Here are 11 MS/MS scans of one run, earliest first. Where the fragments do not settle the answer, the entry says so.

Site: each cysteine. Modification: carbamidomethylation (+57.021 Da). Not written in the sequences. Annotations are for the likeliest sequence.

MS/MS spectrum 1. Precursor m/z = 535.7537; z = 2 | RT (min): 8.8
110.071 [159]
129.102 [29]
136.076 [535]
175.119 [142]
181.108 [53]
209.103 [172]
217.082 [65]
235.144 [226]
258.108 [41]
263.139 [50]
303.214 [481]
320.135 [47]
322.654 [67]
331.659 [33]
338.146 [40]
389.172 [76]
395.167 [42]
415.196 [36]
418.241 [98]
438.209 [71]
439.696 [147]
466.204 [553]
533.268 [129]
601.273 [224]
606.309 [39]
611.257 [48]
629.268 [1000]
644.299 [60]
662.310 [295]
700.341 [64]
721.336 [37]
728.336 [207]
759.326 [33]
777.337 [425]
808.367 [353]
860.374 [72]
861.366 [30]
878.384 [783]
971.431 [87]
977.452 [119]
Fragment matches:
y1-H2O 129.102
imm(Y) 136.076
a2 235.144
b2 263.139
y6 606.309
y7 721.336
y8 808.367
y9 971.431
Peptide: VYSDAESTAK
Match probability: 80%
Alternative assignments: something else, probability 20%

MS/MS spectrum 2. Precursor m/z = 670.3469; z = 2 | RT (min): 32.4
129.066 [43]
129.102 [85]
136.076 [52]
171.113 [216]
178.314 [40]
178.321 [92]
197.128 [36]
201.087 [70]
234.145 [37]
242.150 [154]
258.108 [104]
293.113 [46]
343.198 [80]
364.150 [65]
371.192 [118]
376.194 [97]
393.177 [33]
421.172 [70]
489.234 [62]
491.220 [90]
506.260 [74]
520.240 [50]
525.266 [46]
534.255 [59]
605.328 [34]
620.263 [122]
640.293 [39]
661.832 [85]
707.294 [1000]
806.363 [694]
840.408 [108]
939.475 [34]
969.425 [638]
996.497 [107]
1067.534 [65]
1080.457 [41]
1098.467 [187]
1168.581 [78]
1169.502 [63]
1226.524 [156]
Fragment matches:
y1-H2O 129.102
imm(Y) 136.076
y2 234.145
y4 525.266
y5 640.293
parent-NH3²⁺ 661.832
y7 840.408
y8 939.475
y9 996.497
y10 1067.534
y11 1168.581
Peptide: [+43.0058]-KTAGVTVDYQSK
Match probability: 25%
Alternative assignments: K[+43.0058]TAGVTVDYQSK, probability 15%; something else, probability 60%
These differ only in where the modification sits.

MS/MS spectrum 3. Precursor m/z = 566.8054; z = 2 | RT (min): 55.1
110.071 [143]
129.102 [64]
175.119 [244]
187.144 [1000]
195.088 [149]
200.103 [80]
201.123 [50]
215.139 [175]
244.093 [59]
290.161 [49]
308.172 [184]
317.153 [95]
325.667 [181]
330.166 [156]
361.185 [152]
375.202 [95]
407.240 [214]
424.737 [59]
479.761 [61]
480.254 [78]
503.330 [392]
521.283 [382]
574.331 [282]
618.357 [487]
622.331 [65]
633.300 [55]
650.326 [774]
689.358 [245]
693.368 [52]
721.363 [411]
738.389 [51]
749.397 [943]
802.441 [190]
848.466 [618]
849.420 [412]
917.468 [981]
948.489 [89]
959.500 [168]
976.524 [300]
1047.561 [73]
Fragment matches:
y1 175.119
a2 187.144
b2 215.139
b3 330.166
y5 574.331
y6 689.358
y7 802.441
y8 917.468
Peptide: TIDLDGQTIR at M+1
Match probability: 35%
Alternative assignments: TIDLDGQTLR at M+1, probability 30%; TLDLDGQTIR at M+1, probability 30%
The sequence fits with Ile and with Leu.

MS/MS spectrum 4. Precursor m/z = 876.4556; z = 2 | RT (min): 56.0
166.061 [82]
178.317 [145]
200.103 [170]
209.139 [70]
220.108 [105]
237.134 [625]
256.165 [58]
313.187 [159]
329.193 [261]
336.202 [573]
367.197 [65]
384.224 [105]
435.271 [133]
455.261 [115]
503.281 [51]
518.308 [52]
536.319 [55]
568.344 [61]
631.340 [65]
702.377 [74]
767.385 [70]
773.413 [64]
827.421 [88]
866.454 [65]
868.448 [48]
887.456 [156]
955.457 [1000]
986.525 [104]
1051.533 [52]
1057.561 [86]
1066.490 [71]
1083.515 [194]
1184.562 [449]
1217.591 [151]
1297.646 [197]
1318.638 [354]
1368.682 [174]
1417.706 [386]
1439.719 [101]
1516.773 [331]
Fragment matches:
b2 200.103
internal LAA 256.165
b3 313.187
y3 329.193
b4-NH3 367.197
b4 384.224
b5 455.261
b6 568.344
y10 955.457
y11-NH3 1066.490
y11 1083.515
y12 1184.562
y13 1297.646
y14 1368.682
y15 1439.719
Peptide: AQLAALTQPAAQSGN[+0.9840]GPR
Match probability: 80%
Alternative assignments: something else, probability 20%

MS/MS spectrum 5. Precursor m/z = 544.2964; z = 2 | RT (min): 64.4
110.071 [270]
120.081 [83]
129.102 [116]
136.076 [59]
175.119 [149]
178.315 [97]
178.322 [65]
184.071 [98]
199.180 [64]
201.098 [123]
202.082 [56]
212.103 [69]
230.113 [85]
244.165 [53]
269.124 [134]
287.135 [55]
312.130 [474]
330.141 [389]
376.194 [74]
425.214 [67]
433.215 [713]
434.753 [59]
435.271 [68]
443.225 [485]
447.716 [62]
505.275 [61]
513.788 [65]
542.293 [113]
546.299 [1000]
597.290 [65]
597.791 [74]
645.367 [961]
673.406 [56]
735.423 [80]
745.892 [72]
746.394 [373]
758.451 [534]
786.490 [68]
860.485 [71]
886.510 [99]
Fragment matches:
y1 175.119
b2-H2O 184.071
b2 202.082
internal TQ-H2O 212.103
internal TQ 230.113
b3-H2O 312.130
b3 330.141
y3 376.194
b4-H2O 425.214
y4 433.215
y8-H2O²⁺ 434.753
b4 443.225
b5 542.293
y5 546.299
y6 645.367
y7 758.451
y8 886.510
Peptide: [+43.0058]-GTQLVLGSNR
Match probability: 85%
Alternative assignments: something else, probability 15%
Elemental formula: C44H78N16O16 | Calculated mass: 1086.5782 Da | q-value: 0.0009

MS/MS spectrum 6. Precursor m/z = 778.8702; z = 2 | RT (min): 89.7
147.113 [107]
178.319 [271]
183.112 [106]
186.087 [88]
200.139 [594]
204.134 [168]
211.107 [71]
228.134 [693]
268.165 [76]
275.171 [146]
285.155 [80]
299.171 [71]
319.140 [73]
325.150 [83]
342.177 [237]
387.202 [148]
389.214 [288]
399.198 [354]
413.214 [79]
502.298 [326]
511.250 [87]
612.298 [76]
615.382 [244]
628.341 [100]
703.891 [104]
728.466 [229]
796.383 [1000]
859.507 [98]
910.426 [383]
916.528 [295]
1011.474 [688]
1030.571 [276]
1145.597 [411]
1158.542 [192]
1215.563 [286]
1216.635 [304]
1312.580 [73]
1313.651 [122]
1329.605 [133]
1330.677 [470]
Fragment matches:
y1 147.113
a2 200.139
b2 228.134
internal LNG 285.155
internal NGF 319.140
b3-NH3 325.150
b3 342.177
b4 399.198
y4 511.250
y5 612.298
y7 796.383
y8 910.426
y9 1011.474
y10 1158.542
y11 1215.563
y12-NH3 1312.580
y12 1329.605
Peptide: [+43.0058]-ALNGFTNPSTNSYK
Match probability: 75%
Alternative assignments: something else, probability 25%

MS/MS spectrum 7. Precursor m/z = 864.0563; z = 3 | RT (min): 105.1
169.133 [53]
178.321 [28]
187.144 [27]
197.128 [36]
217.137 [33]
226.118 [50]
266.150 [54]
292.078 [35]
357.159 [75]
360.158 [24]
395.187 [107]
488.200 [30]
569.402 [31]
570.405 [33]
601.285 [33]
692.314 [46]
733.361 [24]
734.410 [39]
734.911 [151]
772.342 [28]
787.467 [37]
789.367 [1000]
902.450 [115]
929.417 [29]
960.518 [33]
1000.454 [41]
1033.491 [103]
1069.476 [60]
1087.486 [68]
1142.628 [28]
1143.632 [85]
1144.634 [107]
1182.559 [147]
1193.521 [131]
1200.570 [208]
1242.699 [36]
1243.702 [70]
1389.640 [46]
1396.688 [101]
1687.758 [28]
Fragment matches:
y5 733.361
y12 1396.688
Peptide: MGEDAYSENPVTSGAFTVDEWRK at M+1
Match probability: 55%
Alternative assignments: something else, probability 45%

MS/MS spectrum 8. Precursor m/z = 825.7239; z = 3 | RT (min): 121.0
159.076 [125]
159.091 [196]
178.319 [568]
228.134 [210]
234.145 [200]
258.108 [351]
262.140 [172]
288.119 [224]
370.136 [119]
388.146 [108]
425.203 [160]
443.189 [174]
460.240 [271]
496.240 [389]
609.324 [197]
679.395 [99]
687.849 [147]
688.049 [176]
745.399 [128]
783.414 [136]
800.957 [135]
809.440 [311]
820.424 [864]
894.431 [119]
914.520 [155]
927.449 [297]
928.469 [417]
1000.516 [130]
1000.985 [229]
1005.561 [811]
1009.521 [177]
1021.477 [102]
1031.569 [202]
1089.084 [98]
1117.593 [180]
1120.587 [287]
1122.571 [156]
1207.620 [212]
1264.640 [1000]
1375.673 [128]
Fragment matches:
b2 159.076
imm(W) 159.091
b3 288.119
y16²⁺ 927.449
y8 928.469
y17²⁺ 1000.985
Peptide: TGEWFGSDFYDLKPHMMTIAK at M+1
Match probability: 90%
Alternative assignments: none close
Elemental formula: C114H164N26O32S2 | Calculated mass: 2473.1446 Da | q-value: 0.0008

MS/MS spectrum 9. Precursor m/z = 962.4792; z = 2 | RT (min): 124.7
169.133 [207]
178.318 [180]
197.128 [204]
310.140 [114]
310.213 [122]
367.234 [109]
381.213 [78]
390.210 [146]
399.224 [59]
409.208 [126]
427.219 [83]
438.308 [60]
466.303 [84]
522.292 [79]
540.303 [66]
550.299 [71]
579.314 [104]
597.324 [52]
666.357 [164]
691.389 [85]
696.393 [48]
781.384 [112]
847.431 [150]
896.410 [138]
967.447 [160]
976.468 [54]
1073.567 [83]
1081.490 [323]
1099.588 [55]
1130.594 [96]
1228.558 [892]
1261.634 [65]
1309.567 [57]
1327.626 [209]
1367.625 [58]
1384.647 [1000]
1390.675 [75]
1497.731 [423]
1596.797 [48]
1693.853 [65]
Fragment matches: none made
Peptide: unidentified

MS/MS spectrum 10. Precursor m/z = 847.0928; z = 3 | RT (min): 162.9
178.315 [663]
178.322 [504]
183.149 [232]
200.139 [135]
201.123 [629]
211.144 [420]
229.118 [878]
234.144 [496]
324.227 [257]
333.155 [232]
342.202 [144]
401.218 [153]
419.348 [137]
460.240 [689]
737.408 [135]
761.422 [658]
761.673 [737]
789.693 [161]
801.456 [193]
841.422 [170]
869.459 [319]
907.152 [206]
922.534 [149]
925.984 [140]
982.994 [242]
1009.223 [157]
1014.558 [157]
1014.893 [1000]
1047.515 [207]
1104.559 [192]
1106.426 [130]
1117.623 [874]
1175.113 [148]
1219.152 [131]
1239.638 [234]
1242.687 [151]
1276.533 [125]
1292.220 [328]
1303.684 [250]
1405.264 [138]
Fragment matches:
b3 333.155
parent-NH3³⁺ 841.422
y18²⁺ 982.994
y19²⁺ 1047.515
b10-H2O 1106.426
y10 1117.623
b12-H2O 1276.533
Peptide: QGFLEDGMDMVAKPFSIDLLANK
Match probability: 55%
Alternative assignments: something else, probability 45%

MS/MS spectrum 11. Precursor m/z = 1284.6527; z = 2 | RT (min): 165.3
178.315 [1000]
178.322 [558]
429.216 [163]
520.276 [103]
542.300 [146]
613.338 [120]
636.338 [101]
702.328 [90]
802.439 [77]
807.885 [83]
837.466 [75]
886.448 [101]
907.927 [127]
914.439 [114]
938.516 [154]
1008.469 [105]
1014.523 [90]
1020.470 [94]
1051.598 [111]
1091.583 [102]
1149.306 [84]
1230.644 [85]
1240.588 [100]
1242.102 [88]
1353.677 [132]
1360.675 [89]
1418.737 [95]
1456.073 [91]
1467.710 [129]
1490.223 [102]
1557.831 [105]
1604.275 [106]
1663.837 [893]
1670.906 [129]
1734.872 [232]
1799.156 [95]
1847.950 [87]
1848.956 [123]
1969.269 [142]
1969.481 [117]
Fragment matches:
internal PALM[+15.9949] 429.216
internal PALM[+15.9949]L 542.300
internal PALM[+15.9949]LA 613.338
b7-H2O 702.328
b9-H2O 886.448
y9 1091.583
y11 1353.677
y12 1467.710
y14 1663.837
y15 1734.872
y16 1847.950
y16 isotope 1848.956
Peptide: GSFPALM[+15.9949]LAPVNFDALYAQELQR at M+1
Match probability: 90%
Alternative assignments: none close
Elemental formula: C117H179N29O34S | Calculated mass: 2566.2890 Da | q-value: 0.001

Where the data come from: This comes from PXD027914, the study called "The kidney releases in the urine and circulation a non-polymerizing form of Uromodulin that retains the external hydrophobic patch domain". Conditions of this sample: organism: Homo sapiens; method: Orbitrap Fusion Lumos, trypsin digest, EThcD. Proteins were digested with trypsin. These are HCD spectra.